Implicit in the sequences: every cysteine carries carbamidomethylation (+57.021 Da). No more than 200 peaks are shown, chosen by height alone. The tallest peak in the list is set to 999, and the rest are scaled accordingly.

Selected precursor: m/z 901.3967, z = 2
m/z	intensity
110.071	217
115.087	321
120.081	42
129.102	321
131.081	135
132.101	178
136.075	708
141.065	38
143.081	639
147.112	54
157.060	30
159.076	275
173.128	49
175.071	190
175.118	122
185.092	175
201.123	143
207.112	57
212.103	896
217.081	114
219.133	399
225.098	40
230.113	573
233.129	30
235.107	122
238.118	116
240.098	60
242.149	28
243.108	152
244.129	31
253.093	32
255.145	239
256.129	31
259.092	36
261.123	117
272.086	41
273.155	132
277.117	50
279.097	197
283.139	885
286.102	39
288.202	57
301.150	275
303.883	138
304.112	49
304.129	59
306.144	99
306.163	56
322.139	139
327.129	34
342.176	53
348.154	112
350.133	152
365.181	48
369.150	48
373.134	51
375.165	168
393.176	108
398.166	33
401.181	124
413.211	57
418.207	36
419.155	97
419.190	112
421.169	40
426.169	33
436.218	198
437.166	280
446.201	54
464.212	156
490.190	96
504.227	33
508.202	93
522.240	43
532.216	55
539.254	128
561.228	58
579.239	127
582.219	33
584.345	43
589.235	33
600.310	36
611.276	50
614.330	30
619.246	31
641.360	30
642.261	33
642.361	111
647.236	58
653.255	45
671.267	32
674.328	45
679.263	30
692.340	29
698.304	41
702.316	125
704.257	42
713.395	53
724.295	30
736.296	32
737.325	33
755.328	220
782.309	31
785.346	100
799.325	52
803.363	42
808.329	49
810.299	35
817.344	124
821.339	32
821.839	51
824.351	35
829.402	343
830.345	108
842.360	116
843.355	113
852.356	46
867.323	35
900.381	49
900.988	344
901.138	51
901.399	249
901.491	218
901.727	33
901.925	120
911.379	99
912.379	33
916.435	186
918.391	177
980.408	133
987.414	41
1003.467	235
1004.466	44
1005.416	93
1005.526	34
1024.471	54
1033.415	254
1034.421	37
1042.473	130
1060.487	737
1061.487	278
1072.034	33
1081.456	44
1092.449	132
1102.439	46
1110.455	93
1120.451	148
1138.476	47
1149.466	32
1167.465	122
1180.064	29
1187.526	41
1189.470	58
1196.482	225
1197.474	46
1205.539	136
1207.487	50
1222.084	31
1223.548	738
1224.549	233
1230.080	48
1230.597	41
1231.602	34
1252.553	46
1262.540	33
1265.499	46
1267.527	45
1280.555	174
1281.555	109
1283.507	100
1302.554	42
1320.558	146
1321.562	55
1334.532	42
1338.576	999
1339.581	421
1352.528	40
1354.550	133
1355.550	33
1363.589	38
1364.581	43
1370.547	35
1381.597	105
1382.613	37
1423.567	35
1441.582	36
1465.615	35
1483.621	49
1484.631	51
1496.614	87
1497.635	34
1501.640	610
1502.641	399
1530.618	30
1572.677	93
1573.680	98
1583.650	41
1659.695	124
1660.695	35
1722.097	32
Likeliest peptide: AASAYDYGSSHGLTDSSL
Reliability: 99%
Formula: C76H112N20O31
Error: -0.8 ppm
Bond coverage: 16 of 17
Source protein: Myomesin-1 (MYOM1, P52179)
Residues: 86-103
Specificity: one end was not made by the enzyme
Explained peaks: H immonium = 110.071, a2+ = 115.087, int. AS-CO = 131.081, y1+ = 132.101, Y immonium = 136.075, int. AS-H2O = 141.065, b2+ = 143.081, int. SS-H2O = 157.060, int. AS = 159.076, int. SS = 175.071, y2-H2O+ = 201.123, int. AY-CO = 207.112, b3-H2O+ = 212.103, int. TD = 217.081, y2+ = 219.133, int. SH = 225.098, b3+ = 230.113, int. AY = 235.107, a4+ = 273.155, int. YD = 279.097, b4-H2O+ = 283.139, int. TDS-H2O = 286.102, b4+ = 301.150, int. TDS = 304.112, int. SAY-H2O = 304.129, y3+ = 306.163, int. SAY = 322.139, int. AYD = 350.133, int. GSSH = 369.150, int. ASAY = 393.176, a5+ = 436.218, int. SAYD = 437.166, b5-H2O+ = 446.201, b5+ = 464.212, y5-H2O+ = 504.227, y5+ = 522.240, b6-H2O+ = 561.228, b6+ = 579.239, y7-H2O+ = 674.328, y7+ = 692.340, b7-H2O+ = 724.295, b8+ = 799.325, y8+ = 829.402, p++ = 901.399, y9+ = 916.435, y10+ = 1003.467, y10+ isotope = 1004.466, y11-H2O+ = 1042.473, y11+ = 1060.487, y11+ isotope = 1061.487, b12-H2O+ = 1149.466, b12+ = 1167.465, y12-H2O+ = 1205.539, y12+ = 1223.548, y12+ isotope = 1224.549, a13+ = 1252.553, b13-H2O+ = 1262.540, b13+ = 1280.555, b13+ isotope = 1281.555, y13-H2O+ = 1320.558, y13-H2O+ isotope = 1321.562, y13+ = 1338.576, y13+ isotope = 1339.581, b14-H2O+ = 1363.589, b14+ = 1381.597, y14-H2O+ = 1483.621, y14-H2O+ isotope = 1484.631, b15+ = 1496.614, y14+ = 1501.640, y14+ isotope = 1502.641, y15+ = 1572.677, y15+ isotope = 1573.680, b16+ = 1583.650, y16+ = 1659.695, y16+ isotope = 1660.695

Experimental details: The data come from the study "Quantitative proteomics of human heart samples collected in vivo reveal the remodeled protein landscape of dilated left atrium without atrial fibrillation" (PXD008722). The sample material stems from Homo sapiens. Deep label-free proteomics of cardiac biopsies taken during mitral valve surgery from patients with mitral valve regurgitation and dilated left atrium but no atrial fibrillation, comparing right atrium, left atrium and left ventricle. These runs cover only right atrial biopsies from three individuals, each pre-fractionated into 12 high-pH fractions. Sample details: material: right atrium biopsy; clinical group: mitral valve regurgitation; fraction: 12. Digest: trypsin. Acquisition: HCD on Q Exactive.